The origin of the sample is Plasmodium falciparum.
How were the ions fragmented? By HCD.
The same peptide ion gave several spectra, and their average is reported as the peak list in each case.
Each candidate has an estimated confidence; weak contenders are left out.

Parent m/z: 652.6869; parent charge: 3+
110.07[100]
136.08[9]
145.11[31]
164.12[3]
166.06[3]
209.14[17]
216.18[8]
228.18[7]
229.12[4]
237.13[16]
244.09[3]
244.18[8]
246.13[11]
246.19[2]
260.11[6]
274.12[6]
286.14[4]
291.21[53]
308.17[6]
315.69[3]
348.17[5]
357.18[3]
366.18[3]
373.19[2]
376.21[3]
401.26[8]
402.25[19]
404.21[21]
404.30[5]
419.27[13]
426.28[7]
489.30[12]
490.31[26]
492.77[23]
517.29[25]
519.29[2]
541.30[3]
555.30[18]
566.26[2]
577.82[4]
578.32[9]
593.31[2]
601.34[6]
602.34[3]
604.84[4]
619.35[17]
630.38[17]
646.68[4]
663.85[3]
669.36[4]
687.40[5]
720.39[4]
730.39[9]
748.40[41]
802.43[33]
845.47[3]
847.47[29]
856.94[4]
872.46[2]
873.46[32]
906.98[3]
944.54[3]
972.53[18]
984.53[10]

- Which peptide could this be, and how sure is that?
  {"(itraq4)-VC(cam)ILGDAVHVEEAQK(itraq4)": "99%"}

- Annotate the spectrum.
  110.07 → Imm-H
145.11 → intact tag
209.14 → int VH-CO
216.18 → a1
229.12 → int VE
237.13 → int VH
244.09 → int GDA
244.18 → b1
246.13 → int C(cam)I-CO
274.12 → int C(cam)I
286.14 → int LGD
291.21 → y1
308.17 → int AVH
348.17 → int HVE-H2O
357.18 → int LGDA
366.18 → int HVE
376.21 → a2
401.26 → y2-H2O
402.25 → y2-NH3
404.21 → b2
419.27 → y2
489.30 → a3
490.31 → y3
492.77 → y7^2+
517.29 → b3
555.30 → b9^2+
577.82 → y9^2+
601.34 → y4-H2O
602.34 → y4-H2O 13C
604.84 → b10^2+
619.35 → y4
630.38 → b4
646.68 → prec-H2O^3+
663.85 → y11^2+
669.36 → b11^2+
687.40 → b5
720.39 → y12^2+
730.39 → y5-H2O
748.40 → y5
802.43 → b6
845.47 → a7
847.47 → y6
856.94 → y14^2+
873.46 → b7
944.54 → a8
972.53 → b8
984.53 → y7